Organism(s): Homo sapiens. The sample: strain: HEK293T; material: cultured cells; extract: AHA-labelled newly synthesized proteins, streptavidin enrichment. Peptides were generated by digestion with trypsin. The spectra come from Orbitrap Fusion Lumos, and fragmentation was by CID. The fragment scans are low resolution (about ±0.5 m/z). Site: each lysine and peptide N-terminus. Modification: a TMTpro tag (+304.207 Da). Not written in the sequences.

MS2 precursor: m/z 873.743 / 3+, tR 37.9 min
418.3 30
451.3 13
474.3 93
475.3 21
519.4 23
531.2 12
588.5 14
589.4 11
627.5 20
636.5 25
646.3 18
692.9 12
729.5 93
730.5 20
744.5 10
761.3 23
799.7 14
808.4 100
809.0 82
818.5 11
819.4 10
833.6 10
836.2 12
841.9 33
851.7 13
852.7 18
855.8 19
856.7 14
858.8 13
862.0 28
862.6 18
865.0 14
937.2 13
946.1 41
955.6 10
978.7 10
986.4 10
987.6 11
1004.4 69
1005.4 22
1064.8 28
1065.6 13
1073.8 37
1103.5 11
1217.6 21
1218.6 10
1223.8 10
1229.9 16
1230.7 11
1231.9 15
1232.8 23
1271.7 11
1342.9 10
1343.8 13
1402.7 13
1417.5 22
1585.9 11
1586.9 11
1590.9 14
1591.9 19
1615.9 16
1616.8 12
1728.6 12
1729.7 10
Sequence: LTPLPEDNSMNVDQDGDPSDR (almost certain, 99%)
Modified residues: only the fixed ones
Formula: C101[13C]7H172N28[15N]2O43S
Monoisotopic mass: 2618.2091 Da
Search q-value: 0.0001
Source protein: DNA-dependent protein kinase catalytic subunit (PRKDC, P78527)
Residues: 3197-3217
Organism: Homo sapiens
Neutral mass: 2618.207 Da
Peak assignments:
| m/z | ion |
|---|---|
| 808.4 | b12^2+ |
| 729.5 | b4 |
| 474.3 | y4 |
| 1004.4 | y9 |
| 946.1 | y17^2+ |
| 1073.8 | b17^2+ |
| 418.3 | b1 |
| 1064.8 | b17-18^2+ |
| 761.3 | y7 |
| 519.4 | b2 |
| 1005.4 | y9 isotope |
| 1217.6 | y11 |
| 475.3 | y4 isotope |
| 730.5 | b4 isotope |
| 646.3 | y6 |
| 1615.9 | b12 |
| 588.5 | a3 |
| 1402.7 | b10 |
| 692.9 | b10-18^2+ |
| 1616.8 | b12 isotope |
| 1271.7 | b9 |
| 1103.5 | y10 |
| 987.6 | b15^2+ |
| 955.6 | b6 |
| 1218.6 | y11 isotope |
| 978.7 | b15-18^2+ |
| 986.4 | y9-18 |